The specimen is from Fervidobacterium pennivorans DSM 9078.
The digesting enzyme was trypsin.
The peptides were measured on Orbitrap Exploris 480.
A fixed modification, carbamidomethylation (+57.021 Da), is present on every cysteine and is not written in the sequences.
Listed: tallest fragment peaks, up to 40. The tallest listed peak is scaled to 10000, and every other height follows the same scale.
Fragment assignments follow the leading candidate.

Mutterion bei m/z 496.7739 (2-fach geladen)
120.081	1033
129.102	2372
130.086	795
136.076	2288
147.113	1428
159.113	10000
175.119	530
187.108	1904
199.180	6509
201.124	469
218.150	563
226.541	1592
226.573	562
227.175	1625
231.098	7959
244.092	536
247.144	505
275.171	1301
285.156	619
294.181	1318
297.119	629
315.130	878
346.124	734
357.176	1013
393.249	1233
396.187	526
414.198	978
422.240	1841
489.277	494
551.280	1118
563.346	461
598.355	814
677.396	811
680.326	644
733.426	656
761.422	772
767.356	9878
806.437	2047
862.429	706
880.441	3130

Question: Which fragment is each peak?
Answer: 147.113 is y1+ +K, 294.181 is y2+ +F, 393.249 is y3+ +V, 677.396 is y6+ +NAV, 806.437 is y7+ +E, 187.108 is b2+ +SV, 129.102 is y1-H2O+, 130.086 is y1-NH3+, 159.113 is a2+, 285.156 is internal NAV, 297.119 is internal ENA-H2O, 315.130 is internal ENA, 414.198 is internal VENA, 120.081 is imm. F

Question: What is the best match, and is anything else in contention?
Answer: SVENAVVFK (0.99)

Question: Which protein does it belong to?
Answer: Small-conductance mechanosensitive channel (Ferpe_1522, H9UDJ7), residues 198 to 206.